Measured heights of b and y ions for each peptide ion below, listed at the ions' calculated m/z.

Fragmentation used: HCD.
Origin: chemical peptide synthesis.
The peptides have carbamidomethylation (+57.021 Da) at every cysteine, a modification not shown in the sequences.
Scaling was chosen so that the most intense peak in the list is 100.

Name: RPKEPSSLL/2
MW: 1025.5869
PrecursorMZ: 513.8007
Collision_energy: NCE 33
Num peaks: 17
132.102 39 y1
245.186 48 y2
254.161 32 b2
304.679 11 b5++
348.195 18 b6++
382.256 9 b3
391.711 59 b7++
419.250 7 y4
448.253 100 b8++
511.299 61 b4
516.303 18 y5
608.352 11 b5
695.383 23 b6
773.440 5 y7
782.416 80 b7
870.493 7 y8
895.500 45 b8

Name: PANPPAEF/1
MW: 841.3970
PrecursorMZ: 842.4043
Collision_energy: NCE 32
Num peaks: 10
169.097 5 b2
283.140 8 b3
295.129 2 y2
380.193 10 b4
463.219 11 y4
477.246 2 b5
548.283 2 b6
560.271 100 y5
674.314 3 y6
677.325 4 b7

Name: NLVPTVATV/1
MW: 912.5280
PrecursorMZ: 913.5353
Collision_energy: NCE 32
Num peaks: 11
219.134 9 y2
228.134 43 b2
290.171 3 y3
327.203 60 b3
389.239 5 y4
424.255 4 b4
525.303 8 b5
587.340 100 y6
624.372 4 b6
686.408 5 y7
695.409 3 b7

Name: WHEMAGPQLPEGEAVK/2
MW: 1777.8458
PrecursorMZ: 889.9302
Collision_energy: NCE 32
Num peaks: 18
147.113 15 y1
246.181 15 y2
317.218 7 y3
324.146 100 b2
453.188 58 b3
503.282 14 y5
584.229 8 b4
655.266 13 b5
712.287 11 b6
729.378 71 y7
796.891 29 y15++
842.462 8 y8
1050.483 18 b9
1067.573 29 y10
1124.595 37 y11
1195.632 29 y12
1326.672 26 y13
1455.715 39 y14

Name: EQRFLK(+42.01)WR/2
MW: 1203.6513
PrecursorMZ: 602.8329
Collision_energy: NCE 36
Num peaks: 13
175.119 45 y1
258.108 4 b2
361.198 22 y2
414.210 11 b3
474.282 8 y6++
531.304 37 y3
538.312 100 y7++
561.278 5 b4
644.388 37 y4
674.362 15 b5
791.456 53 y5
844.468 32 b6
1030.547 6 b7

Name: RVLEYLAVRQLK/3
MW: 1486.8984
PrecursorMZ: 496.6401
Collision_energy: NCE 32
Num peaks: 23
147.113 19 y1
256.177 4 b2
260.197 3 y2
272.682 2 y4++
322.216 3 y5++
357.735 9 y6++
369.261 13 b3
414.277 7 y7++
495.808 4 y8++
498.303 89 b4
544.357 13 y4
550.832 25 b9++
614.862 43 b10++
616.872 4 y10++
643.425 29 y5
661.367 100 b5
666.406 2 y11++
671.404 29 b11++
714.462 83 y6
827.546 17 y7
845.488 11 b7
944.556 2 b8
990.609 4 y8

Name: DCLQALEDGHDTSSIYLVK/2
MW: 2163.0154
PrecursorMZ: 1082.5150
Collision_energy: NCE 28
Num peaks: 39
147.113 40 y1
246.181 58 y2
276.065 90 b2
359.265 47 y3
389.149 53 b3
517.208 49 b4
522.329 60 y4
588.245 100 b5
635.413 4 y5
678.280 4 b12++
701.329 43 b6
721.796 5 b13++
722.445 13 y6
765.312 16 b14++
788.896 5 y14++
809.477 16 y7
821.854 19 b15++
824.415 33 y15++
830.371 18 b7
888.444 24 y16++
903.386 29 b16++
910.524 23 y8
944.986 37 y17++
959.928 18 b17++
1002.420 5 b9
1009.462 5 b18++
1025.001 27 y18++
1139.479 17 b10
1162.610 21 y10
1219.632 48 y11
1254.505 19 b11
1334.659 49 y12
1355.553 6 b12
1442.585 5 b13
1463.701 46 y13
1529.617 6 b14
1576.785 26 y14
1642.701 14 b15
1647.822 14 y15

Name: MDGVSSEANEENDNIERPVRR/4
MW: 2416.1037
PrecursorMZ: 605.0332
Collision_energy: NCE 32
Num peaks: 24
175.119 78 y1
247.075 76 b2
304.096 72 b3
342.225 19 y5++
403.165 7 b4
463.288 4 y7++
520.310 63 y8++
527.341 6 y4
547.608 6 y13+++
571.287 6 y14+++
614.301 7 y15+++
634.845 72 y10++
643.312 22 y16+++
672.323 56 y17+++
683.442 4 y5
699.366 89 y11++
724.353 17 y19+++
762.695 17 y20+++
763.887 74 y12++
820.909 100 y13++
856.427 89 y14++
920.948 30 y15++
964.464 26 y16++
1007.980 57 y17++